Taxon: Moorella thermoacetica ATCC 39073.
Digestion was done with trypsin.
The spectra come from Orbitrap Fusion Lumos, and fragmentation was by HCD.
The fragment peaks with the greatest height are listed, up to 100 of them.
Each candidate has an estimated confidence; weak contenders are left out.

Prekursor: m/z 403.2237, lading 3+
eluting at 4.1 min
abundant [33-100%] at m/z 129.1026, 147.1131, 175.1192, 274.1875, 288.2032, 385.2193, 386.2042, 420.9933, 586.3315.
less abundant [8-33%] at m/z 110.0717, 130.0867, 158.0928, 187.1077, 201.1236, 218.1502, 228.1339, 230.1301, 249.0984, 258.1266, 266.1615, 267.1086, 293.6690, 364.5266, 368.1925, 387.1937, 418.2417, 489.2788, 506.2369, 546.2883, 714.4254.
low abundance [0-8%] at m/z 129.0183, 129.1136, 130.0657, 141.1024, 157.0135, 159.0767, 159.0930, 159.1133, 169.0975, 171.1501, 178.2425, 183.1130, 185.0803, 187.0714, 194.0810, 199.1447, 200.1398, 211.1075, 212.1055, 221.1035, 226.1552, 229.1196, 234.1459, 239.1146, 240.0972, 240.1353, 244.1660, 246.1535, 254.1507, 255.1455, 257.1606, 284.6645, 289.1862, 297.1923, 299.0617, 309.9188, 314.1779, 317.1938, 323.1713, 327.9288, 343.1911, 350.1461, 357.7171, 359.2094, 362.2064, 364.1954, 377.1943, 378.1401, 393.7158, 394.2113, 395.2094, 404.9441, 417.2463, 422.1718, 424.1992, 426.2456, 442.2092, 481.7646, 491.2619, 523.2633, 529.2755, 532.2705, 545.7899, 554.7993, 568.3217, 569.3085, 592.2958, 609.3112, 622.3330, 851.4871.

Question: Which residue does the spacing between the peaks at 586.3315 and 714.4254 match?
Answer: A difference of 128.0939 is observed; it matches lysine (K), residue mass 128.0950.

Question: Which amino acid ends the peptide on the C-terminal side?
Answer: Arginine, symbol R.

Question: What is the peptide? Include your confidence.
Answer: VQEHKPATAAR
Assignment confidence: firm

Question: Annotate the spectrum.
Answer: 175.1192 is y1; 246.1535 is y2; 317.1938 is y3; 418.2417 is y4; 489.2788 is y5; 586.3315 is y6; 293.6690 is y6++; 714.4254 is y7; 357.7171 is y7++; 851.4871 is y8; 426.2456 is y8++; 554.7993 is y10++; 228.1339 is b2; 622.3330 is b5; 158.0928 is y1-NH3; 568.3217 is y6-H2O; 569.3085 is y6-NH3; 284.6645 is y6-H2O++; 417.2463 is y8-H2O++; 545.7899 is y10-H2O++; 546.2883 is y10-NH3++; 211.1075 is b2-NH3; 200.1398 is a2; 297.1923 is internal KPA; 523.2633 is internal QEHK; 110.0717 is imm(H); 129.1136 is imm(R)

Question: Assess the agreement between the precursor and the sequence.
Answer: Computed m/z 403.2229, giving +1.9 ppm error.

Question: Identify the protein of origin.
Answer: Translation initiation factor IF-2 (infB, Q2RJM5), residues 127 to 137; it is shared, with other genes numbering 1.

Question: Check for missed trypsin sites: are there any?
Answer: There are none.

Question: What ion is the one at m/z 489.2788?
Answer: The ion y5 accounts for m/z 489.2788: the last 5 residues (ATAAR), charge 1+.